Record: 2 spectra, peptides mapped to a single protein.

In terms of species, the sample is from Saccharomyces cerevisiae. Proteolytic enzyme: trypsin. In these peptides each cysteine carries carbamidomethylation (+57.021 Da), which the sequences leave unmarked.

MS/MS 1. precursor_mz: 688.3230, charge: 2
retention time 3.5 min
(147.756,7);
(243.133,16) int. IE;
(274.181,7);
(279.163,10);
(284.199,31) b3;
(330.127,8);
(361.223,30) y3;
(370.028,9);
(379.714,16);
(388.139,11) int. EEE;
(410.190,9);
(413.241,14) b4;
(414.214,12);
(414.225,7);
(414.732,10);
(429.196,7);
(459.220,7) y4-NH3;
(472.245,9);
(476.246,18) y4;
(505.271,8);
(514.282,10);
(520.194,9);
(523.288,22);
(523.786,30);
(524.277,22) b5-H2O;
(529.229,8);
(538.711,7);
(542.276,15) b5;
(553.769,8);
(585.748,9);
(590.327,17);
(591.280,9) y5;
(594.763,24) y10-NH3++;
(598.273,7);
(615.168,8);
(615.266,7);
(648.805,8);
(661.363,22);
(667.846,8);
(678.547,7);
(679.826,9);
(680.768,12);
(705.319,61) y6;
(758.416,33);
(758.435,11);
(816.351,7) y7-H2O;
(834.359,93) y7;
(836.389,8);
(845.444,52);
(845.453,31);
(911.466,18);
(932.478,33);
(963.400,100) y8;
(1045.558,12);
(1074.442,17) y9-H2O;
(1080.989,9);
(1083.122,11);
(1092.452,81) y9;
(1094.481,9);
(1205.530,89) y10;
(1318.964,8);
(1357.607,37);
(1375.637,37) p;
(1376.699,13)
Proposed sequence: AVIEEENDDSVR
Confidence: almost certain, 99%

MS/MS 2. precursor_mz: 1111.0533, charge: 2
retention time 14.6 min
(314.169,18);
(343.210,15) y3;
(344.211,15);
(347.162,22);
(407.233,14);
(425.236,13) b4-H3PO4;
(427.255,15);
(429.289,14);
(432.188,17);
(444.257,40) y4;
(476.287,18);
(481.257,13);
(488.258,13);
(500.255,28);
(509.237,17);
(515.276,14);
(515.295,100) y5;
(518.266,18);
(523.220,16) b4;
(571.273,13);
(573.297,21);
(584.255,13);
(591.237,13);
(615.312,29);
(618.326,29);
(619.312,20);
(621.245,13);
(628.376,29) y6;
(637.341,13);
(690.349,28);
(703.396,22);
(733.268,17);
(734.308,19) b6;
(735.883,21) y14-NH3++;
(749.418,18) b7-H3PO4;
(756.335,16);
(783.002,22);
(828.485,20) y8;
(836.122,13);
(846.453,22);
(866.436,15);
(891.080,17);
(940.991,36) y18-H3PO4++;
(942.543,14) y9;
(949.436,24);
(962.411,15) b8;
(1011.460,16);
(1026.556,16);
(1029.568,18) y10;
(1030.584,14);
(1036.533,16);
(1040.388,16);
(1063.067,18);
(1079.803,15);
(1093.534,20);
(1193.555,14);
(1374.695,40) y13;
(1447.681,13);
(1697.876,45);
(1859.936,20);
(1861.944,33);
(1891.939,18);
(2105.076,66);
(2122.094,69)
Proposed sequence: ELIS(ph)PNLDTESNSLLATPAR
Confidence: almost certain, 98%

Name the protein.
Protein SRL3 (SRL3, P36167).

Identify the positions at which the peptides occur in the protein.
ELISPNLDTESNSLLATPAR (24-43), AVIEEENDDSVR (108-119).

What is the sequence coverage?
32 of 246 residues covered (13%).